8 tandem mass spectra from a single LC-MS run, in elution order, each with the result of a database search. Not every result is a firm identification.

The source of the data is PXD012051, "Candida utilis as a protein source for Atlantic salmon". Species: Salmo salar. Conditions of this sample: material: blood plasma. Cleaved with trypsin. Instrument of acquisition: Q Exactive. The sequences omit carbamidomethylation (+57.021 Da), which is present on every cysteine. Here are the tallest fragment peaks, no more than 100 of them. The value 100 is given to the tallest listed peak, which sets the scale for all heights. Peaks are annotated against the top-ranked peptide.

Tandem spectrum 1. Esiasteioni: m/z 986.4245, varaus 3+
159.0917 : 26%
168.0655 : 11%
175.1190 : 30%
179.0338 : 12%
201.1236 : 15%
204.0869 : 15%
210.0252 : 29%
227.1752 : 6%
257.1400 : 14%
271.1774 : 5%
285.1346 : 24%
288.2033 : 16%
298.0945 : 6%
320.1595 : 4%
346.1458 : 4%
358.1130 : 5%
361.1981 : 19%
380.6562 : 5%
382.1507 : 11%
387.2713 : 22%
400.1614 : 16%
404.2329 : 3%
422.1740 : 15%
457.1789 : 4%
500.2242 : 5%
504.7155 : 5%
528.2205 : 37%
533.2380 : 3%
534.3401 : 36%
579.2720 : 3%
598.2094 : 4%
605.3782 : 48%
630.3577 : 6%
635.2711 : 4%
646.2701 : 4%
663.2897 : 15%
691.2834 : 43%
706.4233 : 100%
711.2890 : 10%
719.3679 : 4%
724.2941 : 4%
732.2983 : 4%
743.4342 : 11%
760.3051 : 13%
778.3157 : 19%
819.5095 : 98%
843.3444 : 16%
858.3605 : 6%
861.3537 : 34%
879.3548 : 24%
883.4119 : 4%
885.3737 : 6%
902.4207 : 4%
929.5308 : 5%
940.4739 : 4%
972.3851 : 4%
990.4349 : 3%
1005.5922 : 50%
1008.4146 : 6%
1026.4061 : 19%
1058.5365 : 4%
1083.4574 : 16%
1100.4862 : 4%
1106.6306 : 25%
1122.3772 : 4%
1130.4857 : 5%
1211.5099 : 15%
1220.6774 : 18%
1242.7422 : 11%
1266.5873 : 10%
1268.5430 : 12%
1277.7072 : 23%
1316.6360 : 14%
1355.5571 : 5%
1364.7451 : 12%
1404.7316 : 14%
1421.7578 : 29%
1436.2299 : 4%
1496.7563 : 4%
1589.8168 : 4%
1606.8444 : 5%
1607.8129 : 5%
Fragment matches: none
Likeliest peptide: unidentified
Measured neutral mass: 2956.252 Da

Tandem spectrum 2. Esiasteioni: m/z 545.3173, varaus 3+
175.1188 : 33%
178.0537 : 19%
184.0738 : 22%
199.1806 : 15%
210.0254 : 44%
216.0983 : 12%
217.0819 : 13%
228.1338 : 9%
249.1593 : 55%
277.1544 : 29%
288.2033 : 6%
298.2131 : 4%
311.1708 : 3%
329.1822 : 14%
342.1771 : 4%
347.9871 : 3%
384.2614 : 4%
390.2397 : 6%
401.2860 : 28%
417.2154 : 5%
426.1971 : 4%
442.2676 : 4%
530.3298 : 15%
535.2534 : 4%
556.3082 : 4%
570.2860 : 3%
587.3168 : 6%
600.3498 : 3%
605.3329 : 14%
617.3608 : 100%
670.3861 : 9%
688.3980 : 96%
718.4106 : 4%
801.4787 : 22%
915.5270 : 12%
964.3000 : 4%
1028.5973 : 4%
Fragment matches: {"617.3608": "y5", "688.3980": "y6", "249.1593": "a2", "175.1188": "y1", "277.1544": "b2", "401.2860": "y3", "801.4787": "y7", "530.3298": "y4", "605.3329": "b5", "329.1822": "internal LTN", "217.0819": "internal SE", "216.0983": "internal TN", "915.5270": "y8", "228.1338": "internal NL", "670.3861": "y6-H2O", "587.3168": "b5-H2O", "390.2397": "b3", "288.2033": "y2", "442.2676": "internal ILTN", "342.1771": "internal NLN", "384.2614": "y3-NH3", "718.4106": "b6", "1028.5973": "y9", "311.1708": "internal LTN-H2O"}
Likeliest peptide: YILTNLNIASELLR via the M+1 peak
Confidence: very high
Elemental formula: C74H125N19O22
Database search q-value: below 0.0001
Species: Salmo salar
Measured neutral mass: 1632.930 Da (M+1 peak)

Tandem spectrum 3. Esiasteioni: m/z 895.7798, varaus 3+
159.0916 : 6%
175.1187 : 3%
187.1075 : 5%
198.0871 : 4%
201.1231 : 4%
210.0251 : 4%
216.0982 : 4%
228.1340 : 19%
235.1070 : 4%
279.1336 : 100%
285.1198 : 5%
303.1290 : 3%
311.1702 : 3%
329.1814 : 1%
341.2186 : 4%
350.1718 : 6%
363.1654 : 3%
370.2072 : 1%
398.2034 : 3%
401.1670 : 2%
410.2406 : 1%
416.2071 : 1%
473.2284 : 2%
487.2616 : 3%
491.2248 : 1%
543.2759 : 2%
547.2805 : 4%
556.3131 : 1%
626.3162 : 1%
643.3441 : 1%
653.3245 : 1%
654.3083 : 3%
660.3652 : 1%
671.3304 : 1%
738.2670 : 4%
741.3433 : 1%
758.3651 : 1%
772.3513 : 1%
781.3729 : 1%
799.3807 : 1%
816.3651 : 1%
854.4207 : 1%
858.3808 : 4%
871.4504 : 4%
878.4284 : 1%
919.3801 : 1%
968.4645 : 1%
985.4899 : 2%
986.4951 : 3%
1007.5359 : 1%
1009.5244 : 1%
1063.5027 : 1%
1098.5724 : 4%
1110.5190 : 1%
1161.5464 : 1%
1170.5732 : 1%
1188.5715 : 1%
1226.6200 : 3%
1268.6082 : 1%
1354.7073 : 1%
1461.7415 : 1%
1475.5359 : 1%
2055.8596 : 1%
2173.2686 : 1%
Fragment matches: {"854.4207": "y8", "1161.5464": "y10", "1268.6082": "b23++", "626.3162": "y6", "370.2072": "y7++"}
Likeliest peptide: LCLVFKLDGTSLSSFCDLTYGGTK via the M+3 peak
Confidence: low
Measured neutral mass: 2684.318 Da (M+3 peak)

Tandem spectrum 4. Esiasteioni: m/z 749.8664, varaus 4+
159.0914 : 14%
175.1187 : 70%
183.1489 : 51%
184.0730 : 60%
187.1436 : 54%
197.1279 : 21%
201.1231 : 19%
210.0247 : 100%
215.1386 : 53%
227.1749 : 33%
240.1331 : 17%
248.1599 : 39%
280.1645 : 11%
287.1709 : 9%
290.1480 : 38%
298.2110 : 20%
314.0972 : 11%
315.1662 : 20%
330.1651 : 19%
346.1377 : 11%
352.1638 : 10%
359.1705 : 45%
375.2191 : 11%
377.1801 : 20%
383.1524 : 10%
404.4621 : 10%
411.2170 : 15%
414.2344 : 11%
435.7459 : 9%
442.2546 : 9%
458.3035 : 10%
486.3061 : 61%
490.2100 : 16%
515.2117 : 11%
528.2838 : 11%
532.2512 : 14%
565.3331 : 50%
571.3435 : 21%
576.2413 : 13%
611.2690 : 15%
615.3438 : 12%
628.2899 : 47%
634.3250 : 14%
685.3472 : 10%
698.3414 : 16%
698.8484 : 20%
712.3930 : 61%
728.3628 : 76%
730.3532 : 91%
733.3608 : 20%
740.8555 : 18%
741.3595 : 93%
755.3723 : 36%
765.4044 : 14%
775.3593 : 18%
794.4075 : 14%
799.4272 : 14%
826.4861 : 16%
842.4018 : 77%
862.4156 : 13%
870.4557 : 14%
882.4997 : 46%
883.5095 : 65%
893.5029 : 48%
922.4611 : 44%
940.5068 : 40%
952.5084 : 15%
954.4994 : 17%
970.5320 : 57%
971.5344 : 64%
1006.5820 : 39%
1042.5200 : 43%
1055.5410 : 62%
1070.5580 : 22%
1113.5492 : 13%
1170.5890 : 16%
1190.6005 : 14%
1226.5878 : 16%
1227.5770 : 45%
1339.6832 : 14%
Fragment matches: {"1055.5410": "y9", "712.3930": "y6", "565.3331": "y5", "940.5068": "y8", "248.1599": "y2", "698.8484": "b12++", "634.3250": "b11++", "1339.6832": "y12"}
Likeliest peptide: KHGITIM(+15.99)NQIDECVGNLDDLFGFLTK via the M+2 peak
Confidence: low
Next best: KHGITIM(+15.99)NQIDECVGN(+0.98)LDDLFGFLTK via the M+1 peak [very low]
Measured neutral mass: 2995.436 Da (M+2 peak)

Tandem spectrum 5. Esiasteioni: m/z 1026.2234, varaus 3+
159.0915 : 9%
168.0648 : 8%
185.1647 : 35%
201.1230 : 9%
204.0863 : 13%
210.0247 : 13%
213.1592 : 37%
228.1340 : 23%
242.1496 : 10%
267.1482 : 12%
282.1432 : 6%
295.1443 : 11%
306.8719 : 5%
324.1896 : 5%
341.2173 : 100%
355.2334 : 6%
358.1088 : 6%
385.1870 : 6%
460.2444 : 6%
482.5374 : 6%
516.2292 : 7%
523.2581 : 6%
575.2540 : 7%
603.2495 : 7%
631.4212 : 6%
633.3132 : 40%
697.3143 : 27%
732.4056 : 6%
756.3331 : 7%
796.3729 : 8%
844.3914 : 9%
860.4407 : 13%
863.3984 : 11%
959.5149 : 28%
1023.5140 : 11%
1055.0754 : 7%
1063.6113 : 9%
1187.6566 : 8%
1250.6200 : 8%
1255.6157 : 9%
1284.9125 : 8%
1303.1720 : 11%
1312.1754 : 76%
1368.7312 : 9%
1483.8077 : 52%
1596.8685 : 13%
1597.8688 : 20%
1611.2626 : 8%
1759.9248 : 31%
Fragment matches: {"341.2173": "b3", "1483.8077": "y13", "213.1592": "b2", "185.1647": "a2", "1759.9248": "y15", "1597.8688": "y14 iso1", "1596.8685": "y14", "1303.1720": "y23-NH3++", "242.1496": "internal LGA", "1063.6113": "y9", "516.2292": "internal PTTTD", "631.4212": "y5", "324.1896": "b3-NH3"}
Likeliest peptide: LVQLPTTTDSFLYLGAEYMSTIRSLKK via the M+1 peak
Confidence: high
Elemental formula: C140H227N33O42S
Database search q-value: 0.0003
Measured neutral mass: 3075.648 Da (M+1 peak)

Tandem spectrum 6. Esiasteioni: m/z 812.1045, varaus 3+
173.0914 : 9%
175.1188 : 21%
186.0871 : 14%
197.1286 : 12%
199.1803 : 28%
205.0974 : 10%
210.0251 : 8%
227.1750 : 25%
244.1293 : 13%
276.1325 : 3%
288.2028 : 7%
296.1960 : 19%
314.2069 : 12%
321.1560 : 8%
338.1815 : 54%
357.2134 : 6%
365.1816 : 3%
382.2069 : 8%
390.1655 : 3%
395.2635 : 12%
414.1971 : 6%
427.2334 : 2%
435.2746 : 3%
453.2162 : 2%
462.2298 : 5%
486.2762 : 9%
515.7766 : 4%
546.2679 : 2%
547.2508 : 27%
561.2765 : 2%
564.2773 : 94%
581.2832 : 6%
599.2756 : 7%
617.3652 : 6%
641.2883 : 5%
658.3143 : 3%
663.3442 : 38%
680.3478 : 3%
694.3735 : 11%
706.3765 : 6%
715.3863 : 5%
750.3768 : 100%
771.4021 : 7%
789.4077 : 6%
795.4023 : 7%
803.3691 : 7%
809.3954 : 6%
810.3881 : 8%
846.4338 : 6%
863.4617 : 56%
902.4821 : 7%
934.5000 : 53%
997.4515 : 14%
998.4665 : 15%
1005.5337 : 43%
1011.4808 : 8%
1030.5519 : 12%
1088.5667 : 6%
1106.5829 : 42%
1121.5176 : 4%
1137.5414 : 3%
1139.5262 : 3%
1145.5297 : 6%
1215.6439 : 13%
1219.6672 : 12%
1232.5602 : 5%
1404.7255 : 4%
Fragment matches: {"750.3768": "y6", "564.2773": "y4", "863.4617": "y7", "338.1815": "y2", "934.5000": "y8", "1005.5337": "y9", "1106.5829": "y10", "663.3442": "y5", "199.1803": "a2", "547.2508": "y4-NH3", "227.1750": "b2", "175.1188": "y1", "296.1960": "b3-H2O", "186.0871": "internal QG", "1215.6439": "b12", "244.1293": "internal SVG", "314.2069": "b3", "1219.6672": "y11", "395.2635": "b4-H2O", "1030.5519": "b10", "197.1286": "internal VP", "205.0974": "internal GF", "173.0914": "internal TA", "321.1560": "y2-NH3", "771.4021": "b8-H2O", "414.1971": "internal N(+0.98)GLQ", "617.3652": "b6", "789.4077": "b8", "846.4338": "y7-NH3", "1088.5667": "y10-H2O", "357.2134": "internal ISVG", "390.1655": "internal PEY", "546.2679": "y4-H2O"}
Likeliest peptide: LISVGFN(+0.98)GLQGQITAALSVPEYR
Confidence: very high
Elemental formula: C110H176N28O34
Error: +0.5 ppm
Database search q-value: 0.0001
Species: Salmo salar
Measured neutral mass: 2433.292 Da

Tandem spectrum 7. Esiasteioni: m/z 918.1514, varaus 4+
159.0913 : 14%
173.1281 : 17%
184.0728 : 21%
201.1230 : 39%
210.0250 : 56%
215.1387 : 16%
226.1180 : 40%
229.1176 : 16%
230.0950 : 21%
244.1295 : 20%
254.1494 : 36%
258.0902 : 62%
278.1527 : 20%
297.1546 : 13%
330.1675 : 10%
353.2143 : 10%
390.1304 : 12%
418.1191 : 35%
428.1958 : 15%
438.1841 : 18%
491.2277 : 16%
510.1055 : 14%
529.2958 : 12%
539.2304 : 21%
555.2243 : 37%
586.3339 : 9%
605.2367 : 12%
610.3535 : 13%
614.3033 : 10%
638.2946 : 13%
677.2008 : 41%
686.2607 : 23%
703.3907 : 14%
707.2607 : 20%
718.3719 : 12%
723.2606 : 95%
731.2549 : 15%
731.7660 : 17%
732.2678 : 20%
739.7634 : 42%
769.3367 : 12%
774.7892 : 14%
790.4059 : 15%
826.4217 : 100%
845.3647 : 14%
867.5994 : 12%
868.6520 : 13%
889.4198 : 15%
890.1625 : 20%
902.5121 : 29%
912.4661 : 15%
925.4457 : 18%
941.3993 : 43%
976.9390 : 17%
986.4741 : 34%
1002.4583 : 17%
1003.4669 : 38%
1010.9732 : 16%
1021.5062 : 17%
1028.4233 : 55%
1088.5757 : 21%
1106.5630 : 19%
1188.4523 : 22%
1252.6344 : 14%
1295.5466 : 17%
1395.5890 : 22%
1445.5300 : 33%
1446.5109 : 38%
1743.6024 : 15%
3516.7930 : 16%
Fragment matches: {"723.2606": "y12++", "1028.4233": "y9", "941.3993": "y8", "677.2008": "internal PCCSGD", "418.1191": "internal PCC", "1445.5300": "y12", "1188.4523": "y10", "539.2304": "y4", "278.1527": "y2", "438.1841": "y3", "428.1958": "b4", "638.2946": "y5", "297.1546": "internal PQA", "769.3367": "y6"}
Likeliest peptide: MPQASFQEM(+15.99)AGMVDKIVATVAPCCSGDMVTCMK via the M+3 peak
Confidence: very low
Next best: MPQASFQ(+0.98)EM(+15.99)AGMVDKIVATVAPCCSGDMVTCMK via the M+2 peak [very low]; MPQASFQEMAGM(+15.99)VDKIVATVAPCCSGDMVTCMK via the M+3 peak [very low]
Species: Salmo salar
Measured neutral mass: 3668.576 Da (M+3 peak)

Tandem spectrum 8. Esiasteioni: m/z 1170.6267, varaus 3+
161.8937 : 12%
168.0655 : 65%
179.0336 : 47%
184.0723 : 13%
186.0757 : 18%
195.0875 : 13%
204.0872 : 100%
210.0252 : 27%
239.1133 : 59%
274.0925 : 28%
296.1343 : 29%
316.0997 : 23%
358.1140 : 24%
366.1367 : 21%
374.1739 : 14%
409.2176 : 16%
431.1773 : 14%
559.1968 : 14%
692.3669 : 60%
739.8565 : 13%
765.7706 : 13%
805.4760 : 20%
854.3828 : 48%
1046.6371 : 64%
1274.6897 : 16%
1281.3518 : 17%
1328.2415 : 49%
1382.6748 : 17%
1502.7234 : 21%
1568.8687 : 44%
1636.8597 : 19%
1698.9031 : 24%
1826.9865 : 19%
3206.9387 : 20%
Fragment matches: {"1046.6371": "y9", "692.3669": "y6", "239.1133": "b2", "1328.2415": "y22++", "854.3828": "b8", "1568.8687": "y13", "296.1343": "b3", "409.2176": "b4", "374.1739": "internal EMI"}
Likeliest peptide: THGICVADPFEMIVLKEFFIDLKLPYSAVR via the M+1 peak
Confidence: low
Measured neutral mass: 3508.858 Da (M+1 peak)